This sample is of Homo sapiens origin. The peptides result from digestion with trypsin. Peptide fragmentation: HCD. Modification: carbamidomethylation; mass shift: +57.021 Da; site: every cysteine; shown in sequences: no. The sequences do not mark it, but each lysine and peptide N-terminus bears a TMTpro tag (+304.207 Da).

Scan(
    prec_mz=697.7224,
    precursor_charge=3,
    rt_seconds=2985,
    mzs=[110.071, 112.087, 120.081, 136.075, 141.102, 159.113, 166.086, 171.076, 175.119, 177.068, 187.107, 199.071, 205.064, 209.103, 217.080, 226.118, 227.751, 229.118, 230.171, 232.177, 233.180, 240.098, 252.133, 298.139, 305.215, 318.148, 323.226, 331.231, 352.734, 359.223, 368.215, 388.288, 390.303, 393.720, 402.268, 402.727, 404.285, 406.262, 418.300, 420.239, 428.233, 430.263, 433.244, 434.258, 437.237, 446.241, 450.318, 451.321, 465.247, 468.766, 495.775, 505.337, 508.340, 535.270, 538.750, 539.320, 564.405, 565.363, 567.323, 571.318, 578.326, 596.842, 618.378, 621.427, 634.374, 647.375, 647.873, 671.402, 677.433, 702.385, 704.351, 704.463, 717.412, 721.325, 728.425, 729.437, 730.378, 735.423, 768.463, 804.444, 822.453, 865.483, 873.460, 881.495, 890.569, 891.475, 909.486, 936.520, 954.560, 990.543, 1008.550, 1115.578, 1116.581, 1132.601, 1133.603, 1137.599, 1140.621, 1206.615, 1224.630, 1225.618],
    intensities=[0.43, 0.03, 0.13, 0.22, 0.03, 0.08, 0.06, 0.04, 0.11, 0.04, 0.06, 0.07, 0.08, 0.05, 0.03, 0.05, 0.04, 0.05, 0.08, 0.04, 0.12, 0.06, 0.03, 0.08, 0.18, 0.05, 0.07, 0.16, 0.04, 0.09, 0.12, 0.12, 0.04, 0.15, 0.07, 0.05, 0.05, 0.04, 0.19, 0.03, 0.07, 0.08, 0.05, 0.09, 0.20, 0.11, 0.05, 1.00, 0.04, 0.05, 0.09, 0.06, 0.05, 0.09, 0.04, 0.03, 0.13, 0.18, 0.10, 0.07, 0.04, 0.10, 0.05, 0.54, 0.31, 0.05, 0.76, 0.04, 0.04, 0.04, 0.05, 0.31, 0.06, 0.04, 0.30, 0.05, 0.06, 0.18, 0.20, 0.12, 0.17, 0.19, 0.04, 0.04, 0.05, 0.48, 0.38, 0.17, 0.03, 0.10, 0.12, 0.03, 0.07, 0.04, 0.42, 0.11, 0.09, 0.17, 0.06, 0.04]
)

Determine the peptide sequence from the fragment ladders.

For precursor m/z 697.7224 and charge 3+: neutral mass 2090.145 Da.

From a start of water plus a proton (19.018), the y ions read from the C-terminal end:
y1 451.321: +432.303 = K(+304.21)
y2 564.405: +113.084 = L/I
y3 621.427: +57.022 = G
y4 768.463: +147.036 = M(+15.99)
y(n) 954.560: +186.097 = a gap that may be W, or S + V (this step gives no order)
Intact peptide (MH+) less the final y ion: 1136.59 = a stretch that the mass alone does not identify

Beginning at a proton (1.007), read the b ions from the N-terminus:
b1 418.300: +417.293 = L/I with the terminal +304.21
b2 505.337: +87.037 = S
b3 634.374: +129.037 = E
b4 735.423: +101.049 = T
b5 822.453: +87.030 = S
b6 909.486: +87.033 = S
b7 1008.550: +99.064 = V
b8 1137.599: +129.049 = E
b9 1224.630: +87.031 = S

Joining the ladders at b 1224.630 and y 768.463: 99.07 = V

So the match is ISETSSVESVM[Oxidation]GIK, and its mass works out to 2090.143 Da. The steps do not tell L from I, so the letters chosen there are not shown by the ladders.

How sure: very high
Ions assigned: 305.215 [cleaved tag] | 318.148 [internal M[Oxidation]GI] | 390.303 [a1+] | 418.300 [b1+] | 451.321 [y1+] | 505.337 [b2+] | 564.405 [y2+] | 621.427 [y3+] | 634.374 [b3+] | 704.463 [y4-CH4SO+] | 717.412 [b4-H2O+] | 735.423 [b4+] | 768.463 [y4+] | 804.444 [b5-H2O+] | 822.453 [b5+] | 881.495 [a6+] | 890.569 [y6-CH4SO+] | 891.475 [b6-H2O+] | 909.486 [b6+] | 954.560 [y6+] | 990.543 [b7-H2O+] | 1008.550 [b7+] | 1137.599 [b8+] | 1206.615 [b9-H2O+] | 1224.630 [b9+]